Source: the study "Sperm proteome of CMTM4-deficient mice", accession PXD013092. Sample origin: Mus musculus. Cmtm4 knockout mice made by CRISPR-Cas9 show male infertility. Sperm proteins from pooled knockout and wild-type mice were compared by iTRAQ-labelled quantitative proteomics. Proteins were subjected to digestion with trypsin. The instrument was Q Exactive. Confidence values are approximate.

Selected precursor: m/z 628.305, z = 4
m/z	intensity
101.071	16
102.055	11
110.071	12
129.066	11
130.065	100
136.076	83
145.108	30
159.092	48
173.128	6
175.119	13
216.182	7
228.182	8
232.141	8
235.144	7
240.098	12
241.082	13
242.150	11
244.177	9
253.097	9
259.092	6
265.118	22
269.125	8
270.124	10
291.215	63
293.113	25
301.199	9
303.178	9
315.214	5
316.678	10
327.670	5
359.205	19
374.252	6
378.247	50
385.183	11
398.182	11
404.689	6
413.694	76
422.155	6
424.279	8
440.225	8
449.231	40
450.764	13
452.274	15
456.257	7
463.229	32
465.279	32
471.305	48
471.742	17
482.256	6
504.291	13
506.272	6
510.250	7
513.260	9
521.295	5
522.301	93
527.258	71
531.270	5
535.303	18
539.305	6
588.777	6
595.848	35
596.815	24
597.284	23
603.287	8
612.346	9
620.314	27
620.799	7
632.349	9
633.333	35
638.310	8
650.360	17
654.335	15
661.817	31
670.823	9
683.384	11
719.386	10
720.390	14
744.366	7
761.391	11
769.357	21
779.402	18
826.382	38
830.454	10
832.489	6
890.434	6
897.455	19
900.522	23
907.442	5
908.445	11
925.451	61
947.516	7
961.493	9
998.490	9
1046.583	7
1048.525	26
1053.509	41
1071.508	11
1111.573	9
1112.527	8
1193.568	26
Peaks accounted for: y_4 522.301, Imm-Y 136.076, b_7++ 413.694, b_9++ 527.258, y_1 291.215, b_8 925.451, y_2 378.247, Imm-W 159.092, b_9 1053.509, b_7 826.382, y_5-NH3 633.333, b_8++ 463.229, y_3 465.279, b_11-H2O++ 661.817, tag ion 145.108, int. YE 293.113, int. YE-CO 265.118, b_6 769.357, a_8 897.455, y_6 779.402, y_5 650.360, Imm-Q 101.071, b_3 452.274, b_5 654.335, y_4-H2O 504.291, int. EE-H2O 241.082, Imm-H 110.071, y_6-H2O 761.391, y_7 908.445, b_6++ 385.183, y_8 1071.508, Imm-E 102.055, y_5-H2O++ 316.678, b_1 244.177, b_11++ 670.823, y_5-H2O 632.349, a_3 424.279, a_1 216.182, y_7-H2O 890.434, b_7-H2O++ 404.689, int. YEE 422.155, int. EE 259.092, b_4 539.305, b_4-H2O 521.295, b_2 315.214, b_8-H2O 907.442, b_5++ 327.670
Top hit: [+144.1021]-VAHSDDGVQWTVYEEQGSSK[+144.1021]
How sure: very strong, 99%
Alternative assignments: none in contention
Molecular formula: C103[13C]6H164N28[15N]2O38
Bond coverage: 18 of 19
Protein match: Lactadherin (Mfge8, P21956)
Residues: 399-418
Observed mass: 2509.191 Da